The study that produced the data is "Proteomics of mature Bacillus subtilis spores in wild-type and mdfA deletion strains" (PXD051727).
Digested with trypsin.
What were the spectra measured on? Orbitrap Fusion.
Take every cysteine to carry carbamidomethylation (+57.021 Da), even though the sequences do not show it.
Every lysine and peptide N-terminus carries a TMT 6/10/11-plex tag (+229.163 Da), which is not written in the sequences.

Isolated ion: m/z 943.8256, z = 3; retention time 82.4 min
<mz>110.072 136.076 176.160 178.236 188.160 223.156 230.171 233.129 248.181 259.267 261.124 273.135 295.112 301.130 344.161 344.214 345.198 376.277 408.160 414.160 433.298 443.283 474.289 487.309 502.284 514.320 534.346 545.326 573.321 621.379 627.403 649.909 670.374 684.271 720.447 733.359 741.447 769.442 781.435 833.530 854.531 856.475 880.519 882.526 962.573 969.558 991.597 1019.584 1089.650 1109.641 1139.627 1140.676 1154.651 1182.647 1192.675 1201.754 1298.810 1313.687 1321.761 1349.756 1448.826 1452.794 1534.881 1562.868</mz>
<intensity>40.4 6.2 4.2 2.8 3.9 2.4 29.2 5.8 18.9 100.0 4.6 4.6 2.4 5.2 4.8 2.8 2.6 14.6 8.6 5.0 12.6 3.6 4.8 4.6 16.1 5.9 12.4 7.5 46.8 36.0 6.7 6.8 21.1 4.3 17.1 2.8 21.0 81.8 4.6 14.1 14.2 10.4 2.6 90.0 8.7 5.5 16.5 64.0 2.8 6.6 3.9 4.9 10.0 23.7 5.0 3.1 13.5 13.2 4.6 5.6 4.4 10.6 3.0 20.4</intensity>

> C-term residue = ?
K = lysine.

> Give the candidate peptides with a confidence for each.
SGQAPVIHYMPYM(ox)FELVSTGK
Probability: 95%
Alternative assignments: -

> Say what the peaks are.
{"imm(H)": 110.072, "imm(Y)": 136.076, "tag ion": 230.171, "int. PY-CO": 233.129, "int. PY": 261.124, "int. HY-CO": 273.135, "int. YM": 295.112, "int. HY": 301.130, "y1": 376.277, "int. PYM(ox)": 408.160, "y2": 433.298, "a3": 474.289, "b3": 502.284, "y3": 534.346, "a4": 545.326, "b4": 573.321, "y4": 621.379, "b5": 670.374, "int. PYM(ox)FE": 684.271, "y5": 720.447, "a6": 741.447, "b6": 769.442, "y6": 833.530, "a7": 854.531, "b7": 882.526, "y7": 962.573, "a8": 991.597, "b8": 1019.584, "y8": 1109.641, "a9": 1154.651, "b9": 1182.647, "y9-CH4SO": 1192.675, "b10": 1313.687, "y11-CH4SO": 1452.794}

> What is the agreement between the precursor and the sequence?
theoretical_mz=943.8288; error=-3.4 ppm.

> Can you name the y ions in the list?
y1, y2, y3, y4, y5, y6, y7 and y8.

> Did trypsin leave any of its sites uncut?
None present.